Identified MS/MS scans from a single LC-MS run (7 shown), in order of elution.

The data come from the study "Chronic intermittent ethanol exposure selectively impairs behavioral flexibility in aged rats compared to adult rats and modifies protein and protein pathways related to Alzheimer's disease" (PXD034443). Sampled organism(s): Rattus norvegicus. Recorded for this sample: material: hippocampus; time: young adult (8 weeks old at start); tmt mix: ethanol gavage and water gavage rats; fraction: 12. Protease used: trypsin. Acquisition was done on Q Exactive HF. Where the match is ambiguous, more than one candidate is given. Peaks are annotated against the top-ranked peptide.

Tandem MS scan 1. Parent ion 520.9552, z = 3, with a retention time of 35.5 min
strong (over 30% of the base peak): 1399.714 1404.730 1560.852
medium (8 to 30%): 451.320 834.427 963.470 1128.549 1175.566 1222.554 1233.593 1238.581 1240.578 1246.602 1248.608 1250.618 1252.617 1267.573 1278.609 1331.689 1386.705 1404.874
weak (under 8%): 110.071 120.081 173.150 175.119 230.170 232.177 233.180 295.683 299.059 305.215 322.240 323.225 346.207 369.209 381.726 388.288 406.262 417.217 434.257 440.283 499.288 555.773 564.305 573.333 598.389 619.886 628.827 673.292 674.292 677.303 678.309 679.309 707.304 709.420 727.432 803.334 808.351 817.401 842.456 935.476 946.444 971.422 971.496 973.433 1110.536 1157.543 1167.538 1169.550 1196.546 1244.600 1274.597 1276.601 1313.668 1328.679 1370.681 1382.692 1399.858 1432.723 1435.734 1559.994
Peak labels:
m/z 451.320: y1 +K[TMTpro]
m/z 598.389: y2 +F
m/z 727.432: y3 +E
m/z 842.456: y4 +D
m/z 971.496: y5 +E
m/z 564.305: y6 2+ +R
m/z 434.257: b1 +[TMTpro]-E
m/z 295.683: b2 2+ +R
m/z 834.427: b4 +ED
m/z 963.470: b5 +E
m/z 1110.536: b6 +F
m/z 555.773: b6 2+
m/z 709.420: y3-H2O
m/z 573.333: b2-NH3
m/z 817.401: b4-NH3
m/z 946.444: b5-NH3
m/z 406.262: a1
m/z 935.476: a5
m/z 1560.852: precursor
m/z 120.081: immonium F
m/z 305.215: whole tag
Best match: [TMTpro]-EREDEFK[TMTpro]
Probability: 90%

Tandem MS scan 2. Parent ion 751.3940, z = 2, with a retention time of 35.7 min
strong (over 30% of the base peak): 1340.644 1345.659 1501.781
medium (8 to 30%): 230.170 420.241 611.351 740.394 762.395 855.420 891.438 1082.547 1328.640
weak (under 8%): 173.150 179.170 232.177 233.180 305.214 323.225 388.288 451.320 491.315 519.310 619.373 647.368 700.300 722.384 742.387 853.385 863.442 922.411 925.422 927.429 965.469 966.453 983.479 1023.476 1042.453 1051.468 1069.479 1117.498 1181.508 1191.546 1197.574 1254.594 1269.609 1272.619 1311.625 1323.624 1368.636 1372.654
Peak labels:
m/z 451.320: y1 +K[TMTpro]
m/z 611.351: y2 +C[Carbamidomethyl]
m/z 740.394: y3 +E
m/z 855.420: y4 +D
m/z 983.479: y5 +Q
m/z 1082.547: y6 +V
m/z 420.241: b1 +[TMTpro]-D
m/z 519.310: b2 +V
m/z 647.368: b3 +Q
m/z 762.395: b4 +D
m/z 891.438: b5 +E
m/z 1051.468: b6 +C[Carbamidomethyl]
m/z 722.384: y3-H2O
m/z 965.469: y5-H2O
m/z 966.453: y5-NH3
m/z 491.315: a2
m/z 619.373: a3
m/z 863.442: a5
m/z 1023.476: a6
m/z 742.387: precursor-H2O 2+
m/z 1501.781: precursor
m/z 305.214: whole tag
Best match: [TMTpro]-DVQDEC[Carbamidomethyl]K[TMTpro]
Probability: 99%

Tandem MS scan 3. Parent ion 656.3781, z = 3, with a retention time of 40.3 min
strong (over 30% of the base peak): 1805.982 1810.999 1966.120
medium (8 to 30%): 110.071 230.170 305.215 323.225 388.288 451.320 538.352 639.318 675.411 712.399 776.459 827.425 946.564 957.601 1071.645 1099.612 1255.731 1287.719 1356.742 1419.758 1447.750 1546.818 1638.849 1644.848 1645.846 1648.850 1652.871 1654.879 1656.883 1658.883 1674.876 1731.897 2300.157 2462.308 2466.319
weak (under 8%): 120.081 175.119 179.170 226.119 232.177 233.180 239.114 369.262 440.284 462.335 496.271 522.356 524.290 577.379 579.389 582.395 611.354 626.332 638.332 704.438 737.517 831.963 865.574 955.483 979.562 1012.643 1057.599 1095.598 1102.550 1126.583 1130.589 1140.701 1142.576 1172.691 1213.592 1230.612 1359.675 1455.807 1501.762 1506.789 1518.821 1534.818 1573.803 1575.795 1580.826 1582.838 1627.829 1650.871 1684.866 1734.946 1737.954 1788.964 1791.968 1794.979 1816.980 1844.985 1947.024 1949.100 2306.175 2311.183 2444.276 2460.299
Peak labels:
m/z 451.320: y1 +K[TMTpro]
m/z 611.354: y2 +C[Carbamidomethyl]
m/z 712.399: y3 +T
m/z 827.425: y4 +D
m/z 955.483: y5 +Q
m/z 1102.550: y6 +F
m/z 1230.612: y7 +Q
m/z 737.517: b1 +[TMTpro]-K[TMTpro]
m/z 369.262: b1 2+
m/z 865.574: b2 +Q
m/z 1012.643: b3 +F
m/z 1140.701: b4 +Q
m/z 1255.731: b5 +D
m/z 1213.592: y7-NH3
m/z 120.081: immonium F
m/z 305.215: whole tag
Best match: [TMTpro]-K[TMTpro]QFQDTC[Carbamidomethyl]K[TMTpro]
Probability: 90%

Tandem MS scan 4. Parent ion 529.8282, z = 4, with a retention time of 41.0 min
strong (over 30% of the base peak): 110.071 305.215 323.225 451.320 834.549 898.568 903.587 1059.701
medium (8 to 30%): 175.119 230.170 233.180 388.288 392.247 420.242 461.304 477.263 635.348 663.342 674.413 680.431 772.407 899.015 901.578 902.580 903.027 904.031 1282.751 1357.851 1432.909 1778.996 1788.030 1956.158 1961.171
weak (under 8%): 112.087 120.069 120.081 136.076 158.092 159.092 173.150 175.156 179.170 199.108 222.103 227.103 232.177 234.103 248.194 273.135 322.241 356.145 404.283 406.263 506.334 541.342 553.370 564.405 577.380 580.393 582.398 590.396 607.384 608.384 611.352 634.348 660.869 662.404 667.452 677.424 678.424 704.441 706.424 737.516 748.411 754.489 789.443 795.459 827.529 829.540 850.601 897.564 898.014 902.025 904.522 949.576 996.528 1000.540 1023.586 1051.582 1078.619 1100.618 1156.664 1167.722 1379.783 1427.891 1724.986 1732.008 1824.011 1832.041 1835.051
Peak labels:
m/z 175.119: y1 +R
m/z 834.549: y4 +INK[TMTpro]
m/z 949.576: y5 +D
m/z 1078.619: y6 +E
m/z 1379.783: y9 +IST
m/z 737.516: b1 +[TMTpro]-K[TMTpro]
m/z 850.601: b2 +I
m/z 1167.722: b5 +STE
m/z 1282.751: b6 +D
m/z 158.092: y1-NH3
m/z 590.396: y2-NH3
m/z 704.441: y3-NH3
m/z 112.087: immonium R-NH3
m/z 305.215: whole tag
Best match: [TMTpro]-K[TMTpro]ISTEDINK[TMTpro]R
Probability: 90%

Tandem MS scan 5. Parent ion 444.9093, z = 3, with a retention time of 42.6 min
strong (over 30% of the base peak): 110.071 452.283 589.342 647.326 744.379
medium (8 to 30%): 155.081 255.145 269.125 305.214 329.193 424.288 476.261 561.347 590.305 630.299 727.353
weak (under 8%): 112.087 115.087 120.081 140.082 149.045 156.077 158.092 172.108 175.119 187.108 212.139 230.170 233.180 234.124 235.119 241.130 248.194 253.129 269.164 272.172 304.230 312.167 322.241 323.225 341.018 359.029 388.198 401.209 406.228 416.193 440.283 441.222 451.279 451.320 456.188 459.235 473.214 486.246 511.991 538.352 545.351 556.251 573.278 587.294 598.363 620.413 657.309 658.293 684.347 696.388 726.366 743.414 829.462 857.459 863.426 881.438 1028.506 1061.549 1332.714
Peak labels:
m/z 175.119: y1 +R
m/z 272.172: y2 +P
m/z 329.193: y3 +G
m/z 476.261: y4 +F
m/z 590.305: y5 +N
m/z 647.326: y6 +G
m/z 744.379: y7 +P
m/z 881.438: y8 +H
m/z 441.222: y8 2+
m/z 452.283: b1 +[TMTpro]-F
m/z 589.342: b2 +H
m/z 743.414: b4 +PG
m/z 857.459: b5 +N
m/z 1061.549: b7 +FG
m/z 158.092: y1-NH3
m/z 255.145: y2-NH3
m/z 312.167: y3-NH3
m/z 459.235: y4-NH3
m/z 573.278: y5-NH3
m/z 630.299: y6-NH3
m/z 727.353: y7-NH3
m/z 424.288: a1
m/z 561.347: a2
m/z 829.462: a5
m/z 1332.714: precursor
m/z 155.081: internal-PG
m/z 235.119: internal-HP
m/z 269.125: internal-PGN
m/z 416.193: internal-PGNF
m/z 473.214: internal-PGNFG
m/z 110.071: immonium H
m/z 112.087: immonium R-NH3
m/z 120.081: immonium F
m/z 305.214: whole tag
Best match: [TMTpro]-FHPGNFGPR
Probability: 99%

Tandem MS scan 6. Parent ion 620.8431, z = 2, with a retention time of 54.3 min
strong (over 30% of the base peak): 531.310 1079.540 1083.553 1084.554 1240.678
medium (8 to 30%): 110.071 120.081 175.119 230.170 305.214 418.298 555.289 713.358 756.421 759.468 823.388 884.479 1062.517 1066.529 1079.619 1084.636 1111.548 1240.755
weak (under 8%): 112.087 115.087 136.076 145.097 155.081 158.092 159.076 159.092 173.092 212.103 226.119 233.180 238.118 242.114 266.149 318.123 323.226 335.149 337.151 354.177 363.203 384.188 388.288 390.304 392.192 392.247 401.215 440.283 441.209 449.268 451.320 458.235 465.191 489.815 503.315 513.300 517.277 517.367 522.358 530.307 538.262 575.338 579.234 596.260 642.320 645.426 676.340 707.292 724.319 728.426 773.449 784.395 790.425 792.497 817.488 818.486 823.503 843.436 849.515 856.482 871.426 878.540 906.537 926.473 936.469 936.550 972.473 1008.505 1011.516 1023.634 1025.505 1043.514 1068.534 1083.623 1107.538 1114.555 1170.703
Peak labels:
m/z 175.119: y1 +R
m/z 335.149: y2 +C[Carbamidomethyl]
m/z 596.260: y4 +NF
m/z 724.319: y5 +Q
m/z 823.388: y6 +V
m/z 418.298: b1 +[TMTpro]-L
m/z 517.367: b2 +V
m/z 645.426: b3 +Q
m/z 759.468: b4 +N
m/z 906.537: b5 +F
m/z 158.092: y1-NH3
m/z 318.123: y2-NH3
m/z 465.191: y3-NH3
m/z 579.234: y4-NH3
m/z 707.292: y5-NH3
m/z 390.304: a1
m/z 878.540: a5
m/z 1240.678: precursor
m/z 112.087: immonium R-NH3
m/z 120.081: immonium F
m/z 305.214: whole tag
Best match: [TMTpro]-LVQNFC[Carbamidomethyl]R
Probability: 90%

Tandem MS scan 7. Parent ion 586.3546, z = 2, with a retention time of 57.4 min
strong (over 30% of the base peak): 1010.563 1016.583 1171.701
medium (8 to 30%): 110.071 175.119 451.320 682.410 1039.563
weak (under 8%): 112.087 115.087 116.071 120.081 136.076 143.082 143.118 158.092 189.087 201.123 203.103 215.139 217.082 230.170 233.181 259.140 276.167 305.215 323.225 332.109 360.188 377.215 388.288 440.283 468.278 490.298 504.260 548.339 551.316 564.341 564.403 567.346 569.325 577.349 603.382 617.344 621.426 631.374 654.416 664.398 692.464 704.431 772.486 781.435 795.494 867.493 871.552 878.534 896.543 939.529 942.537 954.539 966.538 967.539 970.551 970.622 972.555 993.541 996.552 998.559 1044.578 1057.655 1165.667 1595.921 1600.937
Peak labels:
m/z 175.119: y1 +R
m/z 276.167: y2 +T
m/z 377.215: y3 +T
m/z 490.298: y4 +I
m/z 603.382: y5 +L
m/z 704.431: y6 +T
m/z 468.278: b1 +[TMTpro]-Y
m/z 569.325: b2 +T
m/z 682.410: b3 +L
m/z 795.494: b4 +I
m/z 896.543: b5 +T
m/z 158.092: y1-NH3
m/z 259.140: y2-NH3
m/z 360.188: y3-NH3
m/z 551.316: b2-H2O
m/z 664.398: b3-H2O
m/z 878.534: b5-H2O
m/z 440.283: a1
m/z 654.416: a3
m/z 577.349: precursor-H2O 2+
m/z 1171.701: precursor
m/z 112.087: immonium R-NH3
m/z 136.076: immonium Y
m/z 305.215: whole tag
Best match: [TMTpro]-YTLITTR
Probability: 99%